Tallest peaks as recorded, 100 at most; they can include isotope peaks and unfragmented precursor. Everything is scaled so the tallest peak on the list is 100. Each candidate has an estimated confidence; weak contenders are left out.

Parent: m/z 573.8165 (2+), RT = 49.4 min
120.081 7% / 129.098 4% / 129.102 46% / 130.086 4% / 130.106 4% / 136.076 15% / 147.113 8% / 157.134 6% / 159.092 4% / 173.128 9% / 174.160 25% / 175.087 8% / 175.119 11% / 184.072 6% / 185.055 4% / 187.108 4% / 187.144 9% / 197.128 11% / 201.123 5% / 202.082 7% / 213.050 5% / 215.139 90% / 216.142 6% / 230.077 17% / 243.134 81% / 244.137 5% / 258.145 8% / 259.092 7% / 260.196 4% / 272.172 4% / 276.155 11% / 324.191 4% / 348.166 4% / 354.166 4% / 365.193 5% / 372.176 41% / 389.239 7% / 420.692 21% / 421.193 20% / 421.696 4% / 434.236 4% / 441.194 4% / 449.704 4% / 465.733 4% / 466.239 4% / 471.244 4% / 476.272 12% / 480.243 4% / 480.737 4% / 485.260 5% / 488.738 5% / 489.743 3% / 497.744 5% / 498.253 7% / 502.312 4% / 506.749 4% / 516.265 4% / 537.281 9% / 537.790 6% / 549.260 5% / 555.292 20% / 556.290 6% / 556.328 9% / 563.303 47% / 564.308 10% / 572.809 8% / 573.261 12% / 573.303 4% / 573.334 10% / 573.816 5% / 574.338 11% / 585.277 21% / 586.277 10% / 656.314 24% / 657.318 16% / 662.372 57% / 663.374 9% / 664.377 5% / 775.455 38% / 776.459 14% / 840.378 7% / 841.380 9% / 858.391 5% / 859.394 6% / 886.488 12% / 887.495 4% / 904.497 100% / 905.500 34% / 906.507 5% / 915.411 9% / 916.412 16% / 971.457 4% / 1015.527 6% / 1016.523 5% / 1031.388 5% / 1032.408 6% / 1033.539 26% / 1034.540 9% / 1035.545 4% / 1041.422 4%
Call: LEEIVSSIEK (near certain, 99%)
Modified residues: none
Chemical formula: C50H87N11O19
Mass error: +0.4 ppm
Bonds covered: 9 of 9
Observed mass: 1145.618 Da
Annotated peaks: 147.113: y1, 276.155: y2, 389.239: y3, 476.272: y4, 563.303: y5, 662.372: y6, 775.455: y7, 904.497: y8, 1033.539: y9, 243.134: b2, 372.176: b3, 485.260: b4, 129.102: y1-H2O, 130.086: y1-NH3, 258.145: y2-H2O, 886.488: y8-H2O, 1015.527: y9-H2O, 354.166: b3-H2O, 215.139: a2, 573.816: precursor^2, 173.128: int(SI-CO), 187.108: int(VS), 201.123: int(SI), 259.092: int(EE), 471.244: int(EEIV), 130.106: y1-H2O 13C, 216.142: a2 13C, 244.137: b2 13C, 564.308: y5 13C, 663.374: y6 13C, 664.377: y6 13C2, 776.459: y7 13C, 887.495: y8-H2O 13C, 905.500: y8 13C, 906.507: y8 13C2, 1016.523: y9-H2O 13C, 1034.540: y9 13C, 1035.545: y9 13C2

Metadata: The sample comes from Candida albicans. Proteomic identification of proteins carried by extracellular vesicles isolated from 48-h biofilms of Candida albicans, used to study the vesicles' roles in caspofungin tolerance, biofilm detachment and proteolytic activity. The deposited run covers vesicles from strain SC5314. Experimental condition: strain: SC5314; material: biofilm-derived extracellular vesicles; medium: RPMI 1640 with HEPES; time: 48 h biofilm growth. Protease for the digest: trypsin. Mass spectrometer used: Q Exactive HF.